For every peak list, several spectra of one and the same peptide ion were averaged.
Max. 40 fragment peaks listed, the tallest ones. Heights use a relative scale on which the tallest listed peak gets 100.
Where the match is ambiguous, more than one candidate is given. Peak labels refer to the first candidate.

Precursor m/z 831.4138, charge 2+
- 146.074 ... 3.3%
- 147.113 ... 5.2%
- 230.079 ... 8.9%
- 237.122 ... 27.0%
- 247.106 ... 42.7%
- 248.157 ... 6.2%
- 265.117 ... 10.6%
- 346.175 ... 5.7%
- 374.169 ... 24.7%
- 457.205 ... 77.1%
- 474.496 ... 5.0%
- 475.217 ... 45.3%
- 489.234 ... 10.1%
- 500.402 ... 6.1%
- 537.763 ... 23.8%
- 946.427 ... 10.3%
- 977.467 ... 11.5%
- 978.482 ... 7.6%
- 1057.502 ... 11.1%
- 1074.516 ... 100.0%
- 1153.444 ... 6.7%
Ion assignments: {"y1": 147.113, "internal YT-CO": 237.122, "internal YT-H2O": 247.106, "y2": 248.157, "internal YT": 265.117, "a3": 346.175, "b3": 374.169, "b4-H2O": 457.205, "b4": 475.217, "y8++": 489.234, "y9++": 537.763, "y8": 977.467, "y8 isotope": 978.482, "y9-NH3": 1057.502, "y9": 1074.516}
Putative peptide: Q(pyro)VYTLPPSREEMTK
Probability correct: 90%
Also possible: n/a
Molecular formula: C73H116N18O24S | Theoretical neutral mass: 1660.8131 Da | Intensity explained: 91% | Stretches of unproven order: Q1-Y3, P7-M12

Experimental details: MS2 fragmentation method: HCD.